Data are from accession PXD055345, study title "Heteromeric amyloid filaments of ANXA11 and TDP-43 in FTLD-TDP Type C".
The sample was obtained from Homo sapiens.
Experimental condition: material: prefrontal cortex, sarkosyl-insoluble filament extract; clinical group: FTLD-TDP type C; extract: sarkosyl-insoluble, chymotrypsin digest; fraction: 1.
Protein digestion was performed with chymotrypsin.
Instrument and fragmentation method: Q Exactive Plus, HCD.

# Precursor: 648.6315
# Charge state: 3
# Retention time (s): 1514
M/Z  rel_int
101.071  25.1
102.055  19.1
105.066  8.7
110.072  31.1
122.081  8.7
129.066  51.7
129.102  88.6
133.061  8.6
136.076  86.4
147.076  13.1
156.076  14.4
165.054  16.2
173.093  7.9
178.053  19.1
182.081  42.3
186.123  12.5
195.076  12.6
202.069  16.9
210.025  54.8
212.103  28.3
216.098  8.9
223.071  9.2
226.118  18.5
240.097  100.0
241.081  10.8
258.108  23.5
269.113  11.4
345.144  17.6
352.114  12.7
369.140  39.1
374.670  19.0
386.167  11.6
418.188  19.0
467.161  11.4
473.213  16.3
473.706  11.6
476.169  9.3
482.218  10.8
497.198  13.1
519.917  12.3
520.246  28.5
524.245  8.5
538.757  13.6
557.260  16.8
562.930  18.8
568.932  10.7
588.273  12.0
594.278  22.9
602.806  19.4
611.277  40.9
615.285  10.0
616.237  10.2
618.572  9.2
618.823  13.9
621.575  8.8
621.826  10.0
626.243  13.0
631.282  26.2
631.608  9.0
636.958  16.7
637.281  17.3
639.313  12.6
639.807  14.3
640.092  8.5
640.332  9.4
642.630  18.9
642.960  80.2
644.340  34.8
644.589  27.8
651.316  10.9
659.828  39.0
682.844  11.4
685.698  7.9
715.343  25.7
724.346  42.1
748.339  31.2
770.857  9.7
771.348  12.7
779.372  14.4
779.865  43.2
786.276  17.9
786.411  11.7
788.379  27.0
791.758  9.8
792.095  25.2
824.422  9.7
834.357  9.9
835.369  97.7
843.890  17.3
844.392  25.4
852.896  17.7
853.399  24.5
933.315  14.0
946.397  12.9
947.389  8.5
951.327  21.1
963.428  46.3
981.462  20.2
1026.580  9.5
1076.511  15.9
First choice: (-17.03)-QQEQENKIQSHSRGEY - 0.99
Calculated mass: 1942.8769 Da; Share of listed intensity explained: 57%; Bonds covered: 12 of 15; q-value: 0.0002; Source protein: Serine/threonine-protein phosphatase 2A 55 kDa regulatory subunit B alpha isoform (PPP2R2A, P63151); Observed mass: 1942.873 Da; Order taken from the database: Q1-Q2, R13-E15
Peak identities: 240.097 b2; 835.369 y7; 136.076 immonium Y; 642.960 precursor-NH3^3; 963.428 y8; 779.865 b13-H2O^2; 182.081 y1; 724.346 y12^2; 611.277 y5; 369.140 b3; 659.828 y11^2; 748.339 y6; 110.072 immonium H; 212.103 a2; 788.379 y13^2; 715.343 y12-H2O^2; 844.392 y14-NH3^2; 101.071 immonium Q; 853.399 y14^2 M+1; 258.108 internal QE; 981.462 b8; 602.806 y10^2; 102.055 immonium E; 374.670 y6^2; 418.188 y7^2; 642.630 precursor-H2O^3; 852.896 y14^2; 843.890 y14-H2O^2; 473.213 y8-H2O^2; 1076.511 y9; 779.372 y13-H2O^2; 538.757 y9^2; 497.198 b4; 626.243 b5; 946.397 y8-NH3; 352.114 b3-NH3; 473.706 y8-NH3^2; 386.167 internal QEQ; 651.316 y11-NH3^2; 482.218 y8^2; 568.932 y14^3; 223.071 b2-NH3; 216.098 internal QS; 524.245 y4